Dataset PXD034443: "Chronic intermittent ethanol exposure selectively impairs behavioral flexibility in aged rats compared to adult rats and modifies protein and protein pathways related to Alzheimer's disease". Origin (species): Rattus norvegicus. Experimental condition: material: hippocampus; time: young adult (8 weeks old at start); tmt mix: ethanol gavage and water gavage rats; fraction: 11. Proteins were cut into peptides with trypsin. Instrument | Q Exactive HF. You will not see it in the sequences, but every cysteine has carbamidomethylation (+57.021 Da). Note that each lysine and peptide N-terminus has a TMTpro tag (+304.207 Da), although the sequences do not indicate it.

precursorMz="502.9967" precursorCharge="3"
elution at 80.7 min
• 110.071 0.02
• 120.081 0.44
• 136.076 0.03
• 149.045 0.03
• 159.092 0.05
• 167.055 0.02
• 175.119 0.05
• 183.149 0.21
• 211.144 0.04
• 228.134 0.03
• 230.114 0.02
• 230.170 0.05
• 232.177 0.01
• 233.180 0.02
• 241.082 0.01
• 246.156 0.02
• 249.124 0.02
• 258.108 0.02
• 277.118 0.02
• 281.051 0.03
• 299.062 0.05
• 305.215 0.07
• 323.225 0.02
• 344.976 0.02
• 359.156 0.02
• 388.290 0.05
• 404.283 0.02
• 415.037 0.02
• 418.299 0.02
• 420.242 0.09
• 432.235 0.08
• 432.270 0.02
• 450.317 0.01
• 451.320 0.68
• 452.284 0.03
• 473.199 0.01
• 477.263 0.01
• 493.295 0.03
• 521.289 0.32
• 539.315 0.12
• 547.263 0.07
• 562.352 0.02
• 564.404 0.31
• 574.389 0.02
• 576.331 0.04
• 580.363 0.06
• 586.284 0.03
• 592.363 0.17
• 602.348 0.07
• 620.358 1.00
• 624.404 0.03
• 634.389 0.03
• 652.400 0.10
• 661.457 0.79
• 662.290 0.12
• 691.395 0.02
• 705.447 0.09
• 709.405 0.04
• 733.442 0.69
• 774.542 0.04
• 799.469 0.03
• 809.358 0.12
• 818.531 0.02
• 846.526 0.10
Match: DTVILPIK (prob. 0.99)
Elemental formula: C58[13C]14H125N11[15N]4O18
Calculated mass: 1505.9678 Da
Mass error: +0.3 ppm
Explained intensity: 69%
Bonds covered: 7 of 7
Source protein: Outer mitochondrial transmembrane helix translocase (Atad1, Q505J9)
Location: 105-112
Protein's organism: Rattus norvegicus
Observed mass: 1505.968 Da
Residues the ladder does not order: none
Fragment annotation:
620.358: b3
661.457: y3
733.442: b4
451.320: y1
521.289: b2
564.404: y2
183.149: int LP-CO
592.363: a3
846.526: b5
420.242: b1
705.447: a4
305.215: cleaved tag
602.348: b3-H2O
211.144: int LP
774.542: y4
493.295: a2
818.531: a5